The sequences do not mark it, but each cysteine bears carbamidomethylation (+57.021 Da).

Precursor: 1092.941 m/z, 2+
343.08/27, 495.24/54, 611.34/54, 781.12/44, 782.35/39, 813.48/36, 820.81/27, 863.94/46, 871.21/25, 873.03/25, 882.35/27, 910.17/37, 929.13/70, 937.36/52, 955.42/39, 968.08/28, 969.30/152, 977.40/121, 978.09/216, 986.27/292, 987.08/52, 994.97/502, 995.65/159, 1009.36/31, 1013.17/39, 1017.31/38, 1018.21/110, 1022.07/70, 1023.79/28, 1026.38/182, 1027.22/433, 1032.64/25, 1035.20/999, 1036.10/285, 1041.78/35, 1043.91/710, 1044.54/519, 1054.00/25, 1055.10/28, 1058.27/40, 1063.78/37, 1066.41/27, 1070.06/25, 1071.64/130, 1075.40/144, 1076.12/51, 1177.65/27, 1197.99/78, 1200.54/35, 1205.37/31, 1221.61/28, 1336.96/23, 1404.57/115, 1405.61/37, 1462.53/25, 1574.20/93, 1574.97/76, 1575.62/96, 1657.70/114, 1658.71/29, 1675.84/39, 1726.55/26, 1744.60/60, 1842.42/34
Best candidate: unknown
Observed mass: 2183.867 Da

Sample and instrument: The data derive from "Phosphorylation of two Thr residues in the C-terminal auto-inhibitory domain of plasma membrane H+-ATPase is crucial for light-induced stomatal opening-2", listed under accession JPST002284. Species: Arabidopsis thaliana. Digest: trypsin. Data acquired on LTQ Orbitrap. Fragments were measured at unit resolution, so match them within 0.5 m/z.